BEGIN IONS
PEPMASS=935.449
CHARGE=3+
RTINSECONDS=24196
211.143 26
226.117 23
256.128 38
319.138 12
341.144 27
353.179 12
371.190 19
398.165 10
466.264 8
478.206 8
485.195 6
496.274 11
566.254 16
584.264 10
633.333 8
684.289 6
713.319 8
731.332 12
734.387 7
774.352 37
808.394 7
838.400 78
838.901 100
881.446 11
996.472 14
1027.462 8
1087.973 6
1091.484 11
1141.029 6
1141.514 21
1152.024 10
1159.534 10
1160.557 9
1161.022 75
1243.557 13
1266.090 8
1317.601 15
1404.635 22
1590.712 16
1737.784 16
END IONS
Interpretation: SSVPIPQDGSVFWSGTYDFTHSYVK
Estimated confidence: confident
Lower-ranked matches: none found
PTMs: none; Molecular formula: C130H182N30O40; Matched intensity: 53%; Backbone bonds with an ion: 11 of 24; Measured neutral mass: 2803.325 Da; Order not fixed by the main ion series: S1-V3, P6-V11, G15-T16, D18-T20, S22-K25
Peak labels:
- PI internal, 211.143
- PQ internal, 226.117
- b3-H2O, 256.128
- PQD internal, 341.144
- b4-H2O, 353.179
- b4, 371.190
- PQDG internal, 398.165
- b5-H2O, 466.264
- FWSG internal, 478.206
- PQDGS internal, 485.195
- y4, 496.274
- PQDGSV internal, 584.264
- y5, 633.333
- y8, 996.472
- y20-H2O 2+, 1152.024
- y9, 1159.534
- y20 2+, 1161.022
- y10-NH3, 1243.557
- y22 2+, 1266.090
- y11, 1317.601
- y12, 1404.635
- y13, 1590.712
- y14, 1737.784

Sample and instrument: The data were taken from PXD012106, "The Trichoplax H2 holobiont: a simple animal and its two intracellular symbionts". Sample organism: Trichoplax sp. H2. Sample conditions: material: whole animals. Enzymatic digestion was performed using trypsin. Instrument: Q Exactive, HCD.